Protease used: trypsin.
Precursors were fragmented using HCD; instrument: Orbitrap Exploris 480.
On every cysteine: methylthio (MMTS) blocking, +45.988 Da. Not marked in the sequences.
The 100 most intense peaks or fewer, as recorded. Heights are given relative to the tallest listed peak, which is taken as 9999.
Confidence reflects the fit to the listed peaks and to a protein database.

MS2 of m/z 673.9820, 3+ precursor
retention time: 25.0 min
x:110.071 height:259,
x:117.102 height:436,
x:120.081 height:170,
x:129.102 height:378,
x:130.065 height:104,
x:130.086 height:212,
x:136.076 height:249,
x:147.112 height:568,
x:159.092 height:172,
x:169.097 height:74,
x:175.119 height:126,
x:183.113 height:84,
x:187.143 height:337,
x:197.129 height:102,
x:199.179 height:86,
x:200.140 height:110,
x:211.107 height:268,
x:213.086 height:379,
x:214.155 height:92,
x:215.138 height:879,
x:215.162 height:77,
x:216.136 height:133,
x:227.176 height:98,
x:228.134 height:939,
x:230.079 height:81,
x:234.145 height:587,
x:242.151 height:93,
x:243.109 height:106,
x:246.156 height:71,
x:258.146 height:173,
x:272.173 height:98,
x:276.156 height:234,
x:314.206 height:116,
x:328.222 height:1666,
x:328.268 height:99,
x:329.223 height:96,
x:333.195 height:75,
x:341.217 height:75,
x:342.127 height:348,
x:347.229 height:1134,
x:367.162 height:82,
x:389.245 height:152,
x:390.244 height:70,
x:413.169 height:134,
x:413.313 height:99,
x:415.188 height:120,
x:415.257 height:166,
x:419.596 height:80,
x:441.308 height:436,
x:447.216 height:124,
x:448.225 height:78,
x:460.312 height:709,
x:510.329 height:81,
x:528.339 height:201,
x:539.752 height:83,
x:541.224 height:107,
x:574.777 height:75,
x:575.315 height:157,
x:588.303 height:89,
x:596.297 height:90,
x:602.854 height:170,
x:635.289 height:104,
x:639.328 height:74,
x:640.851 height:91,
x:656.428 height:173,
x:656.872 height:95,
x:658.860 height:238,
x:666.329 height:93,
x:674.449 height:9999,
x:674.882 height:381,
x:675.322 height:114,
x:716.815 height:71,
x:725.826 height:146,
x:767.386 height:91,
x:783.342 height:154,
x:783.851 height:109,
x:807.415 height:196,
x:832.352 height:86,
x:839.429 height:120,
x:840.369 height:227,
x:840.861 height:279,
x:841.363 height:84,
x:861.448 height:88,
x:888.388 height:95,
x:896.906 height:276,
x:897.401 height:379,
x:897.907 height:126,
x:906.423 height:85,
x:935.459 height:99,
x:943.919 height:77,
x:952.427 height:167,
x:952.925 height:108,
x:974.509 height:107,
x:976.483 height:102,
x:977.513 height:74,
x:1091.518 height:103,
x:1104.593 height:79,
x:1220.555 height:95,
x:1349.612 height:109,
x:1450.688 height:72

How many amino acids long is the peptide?
16 residues.

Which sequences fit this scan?
VQLNDTEEDHTYWLEK
How sure: 99%
Next best: none

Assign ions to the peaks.
immonium H at 110.071 | y1-H2O+ at 129.102 | y1-NH3+ at 130.086 | immonium Y at 136.076 | y1+ at 147.112 | immonium W at 159.092 | a2+ at 200.140 | b2-NH3+ at 211.107 | b2+ at 228.134 | y2-H2O+ at 258.146 | y2+ at 276.156 | b3+ at 341.217 | y3+ at 389.245 | y4+ at 575.315 | y11-H2O++ at 716.815 | y11++ at 725.826 | y12++ at 783.342 | y6+ at 839.429 | y13++ at 840.369 | y14-NH3++ at 888.388 | y14++ at 896.906 | y14++ iso1 at 897.401 | y14++ iso2 at 897.907 | y15-NH3++ at 952.427 | y15-NH3++ iso1 at 952.925 | y7+ at 976.483 | y8+ at 1091.518 | y9+ at 1220.555 | y10+ at 1349.612

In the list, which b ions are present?
b2 and b3.

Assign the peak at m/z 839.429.
The peak at m/z 839.429 belongs to y6+, i.e. the last 6 residues (TYWLEK), charge 1+.

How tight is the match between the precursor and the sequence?
The calculated m/z is 673.9813, so the error is +1.0 ppm.